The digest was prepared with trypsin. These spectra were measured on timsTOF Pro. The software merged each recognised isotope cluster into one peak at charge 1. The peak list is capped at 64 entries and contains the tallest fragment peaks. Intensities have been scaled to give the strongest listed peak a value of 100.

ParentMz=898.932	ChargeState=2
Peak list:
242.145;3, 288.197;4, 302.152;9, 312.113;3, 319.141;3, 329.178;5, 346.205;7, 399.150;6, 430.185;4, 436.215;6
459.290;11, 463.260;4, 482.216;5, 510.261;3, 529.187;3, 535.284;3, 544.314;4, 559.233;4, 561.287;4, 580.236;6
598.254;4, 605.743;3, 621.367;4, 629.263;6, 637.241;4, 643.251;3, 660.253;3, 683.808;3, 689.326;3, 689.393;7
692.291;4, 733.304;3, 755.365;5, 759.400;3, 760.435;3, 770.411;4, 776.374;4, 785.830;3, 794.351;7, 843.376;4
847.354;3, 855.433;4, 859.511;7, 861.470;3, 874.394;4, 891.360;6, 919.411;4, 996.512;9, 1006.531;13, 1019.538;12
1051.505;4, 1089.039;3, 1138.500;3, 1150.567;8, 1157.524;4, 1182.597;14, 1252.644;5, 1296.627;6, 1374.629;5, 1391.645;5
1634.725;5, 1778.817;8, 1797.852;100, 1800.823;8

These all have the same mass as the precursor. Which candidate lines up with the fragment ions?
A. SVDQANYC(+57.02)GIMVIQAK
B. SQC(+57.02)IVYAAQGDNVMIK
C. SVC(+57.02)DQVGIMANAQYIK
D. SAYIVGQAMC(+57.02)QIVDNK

SVDQANYC(+57.02)GIMVIQAK, option A.

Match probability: 99%
What each peak is:
y3-17 329.178
y3 346.205
b4 430.185
y4 459.290
y9^2+ 510.261
b6-17 598.254
y6 689.393
y15^2+ 855.433
y8 859.511
y9 1019.538
y10 1182.597
y11 1296.627